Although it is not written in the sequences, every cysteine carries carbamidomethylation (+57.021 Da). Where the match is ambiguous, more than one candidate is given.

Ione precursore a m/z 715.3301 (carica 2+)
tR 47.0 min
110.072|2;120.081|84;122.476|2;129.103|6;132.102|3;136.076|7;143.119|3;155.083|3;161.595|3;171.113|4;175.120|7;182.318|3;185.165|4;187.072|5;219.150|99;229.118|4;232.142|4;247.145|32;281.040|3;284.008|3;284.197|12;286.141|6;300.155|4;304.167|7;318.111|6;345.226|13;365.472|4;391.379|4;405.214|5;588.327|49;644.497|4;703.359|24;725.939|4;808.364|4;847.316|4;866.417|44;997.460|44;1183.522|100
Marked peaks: 175.12 y1 +R, 232.14 y2 +G, 345.23 y3 +L, 588.33 y5 +GW, 703.36 y6 +D, 866.42 y7 +Y, 997.46 y8 +M, 1183.52 y10 +GE, 247.15 b2 +FV, 304.17 b3 +G, 219.15 a2, 143.12 int LG-CO, 171.11 int LG, 187.07 int GE, 286.14 int VGE, 318.11 int GEM, 120.08 immonium F, 136.08 immonium Y
Call: FVGEMYDGWLGR, confident, 99%
Formula: C66H92N16O18S
Calculated monoisotopic mass: 1428.6496 Da
Intensity explained: 87%
Bonds covered: 9 of 11
Protein: Lipase member H (LIPH, Q8WWY8)
Location: 162-173
Order not shown by the fragments: F1-V2, G8-W9

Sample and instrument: This sample is of Homo sapiens origin. Fragment ions were generated by HCD.